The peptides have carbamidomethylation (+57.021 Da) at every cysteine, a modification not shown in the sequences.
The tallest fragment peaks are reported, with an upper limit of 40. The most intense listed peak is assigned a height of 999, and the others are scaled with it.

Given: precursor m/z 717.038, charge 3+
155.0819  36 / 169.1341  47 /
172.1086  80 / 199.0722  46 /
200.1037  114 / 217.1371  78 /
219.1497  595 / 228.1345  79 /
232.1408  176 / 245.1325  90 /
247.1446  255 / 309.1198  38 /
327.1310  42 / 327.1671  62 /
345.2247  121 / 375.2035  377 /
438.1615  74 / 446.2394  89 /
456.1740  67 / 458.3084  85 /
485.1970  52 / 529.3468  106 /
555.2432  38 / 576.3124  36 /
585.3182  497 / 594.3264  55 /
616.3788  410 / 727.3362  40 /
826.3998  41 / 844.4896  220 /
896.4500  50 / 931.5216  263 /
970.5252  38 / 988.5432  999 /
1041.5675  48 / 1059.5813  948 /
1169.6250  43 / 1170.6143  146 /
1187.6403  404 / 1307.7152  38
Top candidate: LMLPSQGDPVATLVGSHSPDK [probable, 90%]
Modified residues: none
Formula: C93H153N25O31S
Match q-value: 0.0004
Taxon: Ectocarpus siliculosus
Precursor neutral mass: 2148.092 Da
Stretches of unproven order: L1-M2, P4-D8, P9-L13, G15-K21
Marked peaks: b2 = 245.1325 | a2 = 217.1371 | y18++ = 896.4500 | y8 = 826.3998 | y7 = 727.3362 | y13 = 1307.7152
Likely interfering peptide: FVQAGSEVSALLGR, charge 2, m/z 717.39; its peaks: y2 = 232.1408 | b2 = 247.1446 | y3 = 345.2247 | b3 = 375.2035 | b4 = 446.2394 | y4 = 458.3084 | y5 = 529.3468 | y6 = 616.3788 | y8 = 844.4896 | y9 = 931.5216 | y10 = 988.5432 | y11 = 1059.5813 | y12 = 1187.6403

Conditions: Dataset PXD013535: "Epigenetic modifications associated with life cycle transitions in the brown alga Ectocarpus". The sample was prepared from Ectocarpus siliculosus. The sample: strain: Ec32; material: histones from isolated nuclei; extract: acid-extracted histones, SDS-PAGE gel band, protease digest. The proteins were cleaved with trypsin. MS2 spectra: HCD, acquired on Q Exactive HF-X.